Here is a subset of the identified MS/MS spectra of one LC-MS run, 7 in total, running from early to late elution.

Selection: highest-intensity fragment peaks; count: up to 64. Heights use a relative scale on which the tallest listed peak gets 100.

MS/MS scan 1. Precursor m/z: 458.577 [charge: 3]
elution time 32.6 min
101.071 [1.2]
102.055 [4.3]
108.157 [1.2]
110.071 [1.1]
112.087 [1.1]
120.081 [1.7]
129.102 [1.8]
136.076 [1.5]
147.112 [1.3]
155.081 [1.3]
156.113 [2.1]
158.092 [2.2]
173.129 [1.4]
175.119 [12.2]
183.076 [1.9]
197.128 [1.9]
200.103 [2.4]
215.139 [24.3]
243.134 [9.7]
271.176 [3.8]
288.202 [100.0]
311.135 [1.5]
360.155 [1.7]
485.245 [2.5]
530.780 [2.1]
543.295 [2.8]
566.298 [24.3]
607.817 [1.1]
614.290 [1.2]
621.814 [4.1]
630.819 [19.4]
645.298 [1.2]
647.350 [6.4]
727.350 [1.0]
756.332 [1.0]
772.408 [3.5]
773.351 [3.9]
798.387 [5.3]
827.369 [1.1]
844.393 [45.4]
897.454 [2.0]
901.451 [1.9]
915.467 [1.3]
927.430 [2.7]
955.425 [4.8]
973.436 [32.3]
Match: LEAQT[Formyl]RPFDIR
Match probability: 85%
Chemical formula: C60H96N18O19
Neutral mass: 1372.709 Da
Order not fixed by the main ion series: Q4-R6, P7-D9
Ion assignments:
288.202 y2
215.139 a2
566.298 y9(2+)
630.819 y10(2+)
175.119 y1
243.134 b2
647.350 y5
102.055 imm(E)
621.814 y10-H2O(2+)
271.176 y2-NH3
485.245 internal AQT[Formyl]R
200.103 internal AQ
158.092 y1-NH3
530.780 y8(2+)
360.155 internal PFD
120.081 imm(F)
915.467 y7-NH3
101.071 imm(Q)
112.087 imm(R-NH3)

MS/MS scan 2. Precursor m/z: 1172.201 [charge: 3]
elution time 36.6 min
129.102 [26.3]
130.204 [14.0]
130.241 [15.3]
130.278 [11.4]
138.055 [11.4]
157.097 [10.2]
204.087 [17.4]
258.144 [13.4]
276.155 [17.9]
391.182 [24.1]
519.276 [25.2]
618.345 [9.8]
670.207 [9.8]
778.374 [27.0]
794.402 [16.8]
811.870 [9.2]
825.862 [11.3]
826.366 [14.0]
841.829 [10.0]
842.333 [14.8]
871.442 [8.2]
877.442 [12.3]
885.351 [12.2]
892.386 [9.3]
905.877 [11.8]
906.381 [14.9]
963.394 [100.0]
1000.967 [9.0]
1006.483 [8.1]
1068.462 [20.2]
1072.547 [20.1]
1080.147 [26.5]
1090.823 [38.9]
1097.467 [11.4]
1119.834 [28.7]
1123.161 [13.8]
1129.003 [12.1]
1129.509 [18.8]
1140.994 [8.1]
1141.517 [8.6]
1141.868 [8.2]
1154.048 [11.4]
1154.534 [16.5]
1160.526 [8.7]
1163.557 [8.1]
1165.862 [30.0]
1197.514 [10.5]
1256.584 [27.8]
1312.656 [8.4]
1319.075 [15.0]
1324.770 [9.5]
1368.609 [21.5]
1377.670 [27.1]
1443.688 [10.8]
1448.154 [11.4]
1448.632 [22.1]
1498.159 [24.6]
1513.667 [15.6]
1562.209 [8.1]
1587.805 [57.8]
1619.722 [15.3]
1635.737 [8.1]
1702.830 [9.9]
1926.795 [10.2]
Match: GVSPNYPRPC[Carbamidomethyl]QPC[Carbamidomethyl]HC[Carbamidomethyl]DPIGSLNEVC[Carbamidomethyl]VKDEK at M+2
Match probability: 99%
Chemical formula: C146H230N44O49S4
Neutral mass: 3513.581 Da (M+2 peak)
Order not fixed by the main ion series: G1-V2, S3-R8, P9-Q11, P12-C13, P17-I18, G19-N22, E29-K30
Ion assignments:
963.394 b16(2+)
1587.805 y14
1165.862 parent-NH3(3+)
1256.584 b11
1377.670 y12
778.374 y6
129.102 a2
519.276 y4
391.182 y3
1068.462 b18(2+)
1129.509 y19(2+) isotope
276.155 y2
794.402 y14(2+)
1513.667 b13
906.381 b15(2+) isotope
826.366 b14(2+) isotope
258.144 y2-H2O
877.442 y7
1129.003 y19(2+)
905.877 b15(2+)
825.862 b14(2+)
157.097 b2
1702.830 y15
670.207 internal PC[Carbamidomethyl]HC[Carbamidomethyl]D
618.345 y5
871.442 b8
1006.483 y8

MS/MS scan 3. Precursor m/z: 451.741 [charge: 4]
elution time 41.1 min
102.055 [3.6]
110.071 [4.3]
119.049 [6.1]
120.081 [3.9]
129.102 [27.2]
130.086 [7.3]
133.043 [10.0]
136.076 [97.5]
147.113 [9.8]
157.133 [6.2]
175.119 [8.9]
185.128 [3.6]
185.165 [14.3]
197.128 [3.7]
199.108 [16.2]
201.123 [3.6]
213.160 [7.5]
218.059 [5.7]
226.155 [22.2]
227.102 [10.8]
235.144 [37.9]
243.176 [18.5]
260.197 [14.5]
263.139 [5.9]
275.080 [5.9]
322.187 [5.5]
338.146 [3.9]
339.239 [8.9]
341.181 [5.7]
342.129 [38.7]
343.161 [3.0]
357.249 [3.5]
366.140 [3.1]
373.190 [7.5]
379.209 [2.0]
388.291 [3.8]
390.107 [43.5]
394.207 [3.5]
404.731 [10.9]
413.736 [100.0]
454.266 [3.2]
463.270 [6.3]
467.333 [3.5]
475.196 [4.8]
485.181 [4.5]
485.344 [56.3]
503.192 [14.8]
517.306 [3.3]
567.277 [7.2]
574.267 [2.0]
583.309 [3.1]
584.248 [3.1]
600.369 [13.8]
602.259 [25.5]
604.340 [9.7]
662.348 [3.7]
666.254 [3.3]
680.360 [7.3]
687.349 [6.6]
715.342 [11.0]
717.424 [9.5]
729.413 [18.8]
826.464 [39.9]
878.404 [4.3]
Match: VLC[Carbamidomethyl]GGDIYVPEDPKLK at M+1
Match probability: 99%
Chemical formula: C81H131N19O25S
Neutral mass: 1802.935 Da (M+1 peak)
Order not fixed by the main ion series: V1-L2, G4-D6
Ion assignments:
413.736 y7(2+)
136.076 imm(Y)
485.344 y4
390.107 internal C[Carbamidomethyl]GGD
826.464 y7
342.129 internal PED
235.144 internal YV-CO
129.102 y1-H2O
602.259 b6
226.155 internal PK
729.413 y6
243.176 y4(2+)
199.108 internal PE-CO
260.197 y2
185.165 a2
600.369 y5
715.342 b7
404.731 y7-H2O(2+)
227.102 internal PE
133.043 imm(C(cam))
147.113 y1
339.239 internal PKL
213.160 b2
373.190 b3
680.360 internal PEDPKL
130.086 y1-NH3
567.277 internal PEDPK
687.349 a7
463.270 y8(2+)
275.080 internal C[Carbamidomethyl]GG
263.139 internal YV
218.059 internal C[Carbamidomethyl]G
341.181 internal DPK
878.404 b8
388.291 y3
197.128 internal VP
102.055 imm(E)
467.333 y4-H2O
454.266 y8-H2O(2+)
584.248 b6-H2O
343.161 internal GGDI
574.267 a6

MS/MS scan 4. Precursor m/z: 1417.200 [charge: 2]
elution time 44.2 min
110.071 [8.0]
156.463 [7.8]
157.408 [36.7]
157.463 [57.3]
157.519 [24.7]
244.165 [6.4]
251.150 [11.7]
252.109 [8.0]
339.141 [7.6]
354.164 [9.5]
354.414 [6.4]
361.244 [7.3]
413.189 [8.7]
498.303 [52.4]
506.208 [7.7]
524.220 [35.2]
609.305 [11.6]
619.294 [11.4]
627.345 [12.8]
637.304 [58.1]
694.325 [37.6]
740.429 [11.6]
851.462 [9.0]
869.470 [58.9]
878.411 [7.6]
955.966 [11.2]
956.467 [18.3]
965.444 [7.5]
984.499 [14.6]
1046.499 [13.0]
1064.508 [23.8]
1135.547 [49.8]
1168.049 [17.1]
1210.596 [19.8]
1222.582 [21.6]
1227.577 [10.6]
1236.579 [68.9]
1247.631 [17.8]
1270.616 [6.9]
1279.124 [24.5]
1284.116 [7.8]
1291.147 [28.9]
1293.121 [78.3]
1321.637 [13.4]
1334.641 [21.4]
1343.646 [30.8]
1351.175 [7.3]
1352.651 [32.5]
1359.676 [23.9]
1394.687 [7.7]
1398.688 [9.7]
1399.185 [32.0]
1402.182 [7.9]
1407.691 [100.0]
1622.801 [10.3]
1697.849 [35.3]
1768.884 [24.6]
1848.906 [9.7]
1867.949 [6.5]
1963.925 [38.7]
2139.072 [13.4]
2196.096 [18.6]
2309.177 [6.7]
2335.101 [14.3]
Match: GGHSGQLGPSSVAPSFRPEDELEHLTK at M+1
Match probability: 99%
Chemical formula: C122H190N36O42
Neutral mass: 2832.385 Da (M+1 peak)
Order not fixed by the main ion series: G5-Q6, P9-S10, P14-R17, P18-E19
Ion assignments:
1407.691 parent-H2O(2+)
1293.121 b25(2+)
1236.579 b24(2+)
869.470 y7
637.304 b7
498.303 y4
1135.547 b13
1963.925 b20
694.325 b8
1697.849 y14
524.220 b6
1343.646 b26(2+)
1291.147 y24(2+)
1768.884 y15
1359.676 y25(2+)
1064.508 b12
1334.641 b26-H2O(2+)
1210.596 y10
2196.096 y20
1247.631 y23(2+)
1168.049 b23(2+)
984.499 y8
2335.101 b23
2139.072 y19
1046.499 b12-H2O
627.345 y5
251.150 internal HL
609.305 a7
740.429 y6
619.294 b7-H2O
1227.577 b24-H2O(2+)
1622.801 b17
1848.906 b19
851.462 y7-H2O
110.071 imm(H)
252.109 b3
1284.116 b25-H2O(2+)
506.208 b6-H2O
878.411 b10
339.141 b4
965.444 b11
361.244 y3
1351.175 y25-NH3(2+)
2309.177 y21
1867.949 y16

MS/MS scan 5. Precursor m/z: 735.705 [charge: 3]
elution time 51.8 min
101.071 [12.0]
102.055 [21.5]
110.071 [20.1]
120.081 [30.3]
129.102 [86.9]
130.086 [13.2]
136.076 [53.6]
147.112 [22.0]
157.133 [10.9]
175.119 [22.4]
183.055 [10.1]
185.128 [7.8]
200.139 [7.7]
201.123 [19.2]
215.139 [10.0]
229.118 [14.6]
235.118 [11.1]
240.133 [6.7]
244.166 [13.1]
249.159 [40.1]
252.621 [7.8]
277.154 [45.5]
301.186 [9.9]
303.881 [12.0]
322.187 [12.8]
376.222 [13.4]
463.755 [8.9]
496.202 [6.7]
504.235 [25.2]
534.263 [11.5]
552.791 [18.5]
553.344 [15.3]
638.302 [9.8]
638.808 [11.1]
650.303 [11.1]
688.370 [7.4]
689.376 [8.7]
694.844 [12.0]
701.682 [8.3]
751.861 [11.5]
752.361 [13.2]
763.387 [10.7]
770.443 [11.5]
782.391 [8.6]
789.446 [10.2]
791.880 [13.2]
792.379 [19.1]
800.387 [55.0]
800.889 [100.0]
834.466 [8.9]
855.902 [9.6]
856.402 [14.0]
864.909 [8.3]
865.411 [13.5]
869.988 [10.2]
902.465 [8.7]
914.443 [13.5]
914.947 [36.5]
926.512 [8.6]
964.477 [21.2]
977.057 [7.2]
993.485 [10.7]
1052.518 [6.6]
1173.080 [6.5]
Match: YLVVEPPEGDGALC[Carbamidomethyl]LVC[Carbamidomethyl]RR at M+2
Match probability: 90%
Chemical formula: C95H155N27O29S2
Neutral mass: 2204.093 Da (M+2 peak)
Order not fixed by the main ion series: Y1-L2, P7-E8, G9-D10, G11-R18
Ion assignments:
800.889 y14(2+) isotope
800.387 y14(2+)
136.076 imm(Y)
277.154 b2
249.159 a2
914.947 y16(2+) isotope
175.119 y1
102.055 imm(E)
792.379 y14-NH3(2+) isotope
552.791 y9(2+)
856.402 y15-NH3(2+)
914.443 y16(2+)
865.411 y15(2+) isotope
376.222 b3
791.880 y14-NH3(2+)
752.361 y13(2+) isotope
751.861 y13(2+)
638.808 y11(2+)
855.902 y15-H2O(2+)
864.909 y15(2+)
496.202 internal PPEGD

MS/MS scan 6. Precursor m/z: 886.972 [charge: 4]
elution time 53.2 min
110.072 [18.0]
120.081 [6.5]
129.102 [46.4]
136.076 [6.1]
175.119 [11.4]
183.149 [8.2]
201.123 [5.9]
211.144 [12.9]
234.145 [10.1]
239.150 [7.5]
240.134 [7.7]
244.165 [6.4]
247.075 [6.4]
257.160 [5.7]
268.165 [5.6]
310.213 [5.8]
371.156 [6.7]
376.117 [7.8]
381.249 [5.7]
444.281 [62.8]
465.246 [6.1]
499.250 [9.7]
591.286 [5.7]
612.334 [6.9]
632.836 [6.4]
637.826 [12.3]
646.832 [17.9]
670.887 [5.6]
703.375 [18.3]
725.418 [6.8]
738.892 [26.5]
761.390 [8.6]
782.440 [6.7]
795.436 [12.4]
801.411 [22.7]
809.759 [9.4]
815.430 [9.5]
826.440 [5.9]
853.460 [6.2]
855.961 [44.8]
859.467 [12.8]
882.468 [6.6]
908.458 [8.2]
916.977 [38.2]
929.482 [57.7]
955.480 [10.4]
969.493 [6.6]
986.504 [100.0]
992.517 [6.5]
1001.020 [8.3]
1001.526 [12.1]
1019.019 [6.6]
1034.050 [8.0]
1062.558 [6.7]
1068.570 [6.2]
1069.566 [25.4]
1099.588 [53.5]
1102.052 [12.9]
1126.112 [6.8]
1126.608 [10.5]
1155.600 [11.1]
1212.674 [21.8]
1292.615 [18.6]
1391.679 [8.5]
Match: KQQLAGEAEISHLALQDPASDKLLGPAGLTWER at M+2
Match probability: 99%
Chemical formula: C156H252N44O50
Neutral mass: 3543.859 Da (M+2 peak)
Order not fixed by the main ion series: K1-Q2, Q3-A8, P18-A19, S20-D21, P26-A27, G28-L29, T30-E32
Ion assignments:
986.504 y9
929.482 y8
1099.588 y10
855.961 y16(2+)
916.977 b17(2+)
738.892 b14(2+)
1069.566 y20(2+)
1212.674 y11
703.375 b13(2+)
110.072 imm(H)
646.832 b12(2+)
1102.052 b21(2+)
859.467 b16(2+)
795.436 b15(2+)
637.826 b12-H2O(2+)
1001.526 b19(2+) isotope
175.119 y1
1155.600 b11
1126.608 y21(2+) isotope
955.480 b9
499.250 internal PASDK
815.430 b23(3+)
761.390 y6
1001.020 b19(2+)
908.458 b17-NH3(2+)
1034.050 y19(2+)
240.134 b2-NH3
239.150 b2-H2O
612.334 internal PASDKL
1126.112 y21(2+)
371.156 internal DPAS
120.081 b2-H2O(2+)
992.517 b19-NH3(2+)
1068.570 b10
465.246 y8(2+)
826.440 b8
201.123 internal IS
591.286 y4
381.249 internal LLGP
257.160 b2
268.165 internal LGP
670.887 y12(2+)

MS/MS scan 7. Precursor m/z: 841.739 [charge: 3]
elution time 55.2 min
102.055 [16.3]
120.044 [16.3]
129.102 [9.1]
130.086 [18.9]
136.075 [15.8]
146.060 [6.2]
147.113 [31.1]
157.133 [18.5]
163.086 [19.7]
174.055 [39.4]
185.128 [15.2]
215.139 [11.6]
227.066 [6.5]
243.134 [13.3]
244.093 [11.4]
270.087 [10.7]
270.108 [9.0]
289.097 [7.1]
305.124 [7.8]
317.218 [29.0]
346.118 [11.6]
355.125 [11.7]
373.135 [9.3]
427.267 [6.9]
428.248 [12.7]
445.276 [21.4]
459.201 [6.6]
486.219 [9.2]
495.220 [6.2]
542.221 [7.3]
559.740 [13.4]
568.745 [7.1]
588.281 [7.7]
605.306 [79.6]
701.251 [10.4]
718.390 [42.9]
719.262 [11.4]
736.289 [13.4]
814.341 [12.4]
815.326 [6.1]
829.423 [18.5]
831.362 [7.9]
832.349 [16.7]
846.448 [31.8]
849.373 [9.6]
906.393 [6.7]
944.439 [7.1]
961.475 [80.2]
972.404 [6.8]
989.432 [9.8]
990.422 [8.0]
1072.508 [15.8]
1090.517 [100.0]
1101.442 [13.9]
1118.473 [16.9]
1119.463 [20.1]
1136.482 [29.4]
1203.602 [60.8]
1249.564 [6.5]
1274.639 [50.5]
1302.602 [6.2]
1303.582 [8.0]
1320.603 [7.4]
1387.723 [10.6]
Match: W[Trp->Kynurenin]NTDNTLGTEIAIEDQIC[Carbamidomethyl]QGLK
Match probability: 90%
Chemical formula: C106H171N29O40S
Neutral mass: 2522.195 Da
Order not fixed by the main ion series: W1-N2, T3-T6, T9-E10, G20-L21
Ion assignments:
1090.517 y9
961.475 y8
605.306 y5
1203.602 y10
1274.639 y11
718.390 y6
846.448 y7
147.113 y1
1136.482 b10
317.218 y3
445.276 y4
1119.463 b10-NH3
163.086 a1
130.086 y1-NH3
157.133 internal IA-CO
829.423 y7-NH3
1118.473 b10-H2O
832.349 b7-NH3
102.055 imm(E)
1072.508 y9-H2O
185.128 internal IA
736.289 b6
243.134 internal EI
428.248 y4-NH3
355.125 internal EDQ-H2O
346.118 internal C[Carbamidomethyl]QG
215.139 internal TL
244.093 internal DQ
719.262 b6-NH3
1387.723 y12
989.432 b9-H2O
849.373 b7
373.135 internal EDQ
486.219 internal IEDQ
129.102 y1-H2O
1303.582 b12-NH3
990.422 b9-NH3
831.362 b7-H2O
305.124 b2
588.281 y5-NH3
1320.603 b12
289.097 internal C[Carbamidomethyl]Q
427.267 y4-H2O
906.393 b8
459.201 internal IC[Carbamidomethyl]QG
1249.564 b11
1302.602 b12-H2O

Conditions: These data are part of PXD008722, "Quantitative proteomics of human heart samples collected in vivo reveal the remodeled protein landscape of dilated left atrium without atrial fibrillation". Sample organism: Homo sapiens. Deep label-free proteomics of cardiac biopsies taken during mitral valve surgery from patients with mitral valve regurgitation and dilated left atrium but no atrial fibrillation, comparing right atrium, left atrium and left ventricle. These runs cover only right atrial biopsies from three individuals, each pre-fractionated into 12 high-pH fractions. The sample: material: right atrium biopsy; clinical group: mitral valve regurgitation; fraction: 1. Enzymatic digestion was performed using trypsin. The peptide ions were fragmented by HCD; the mass spectrometer was Q Exactive.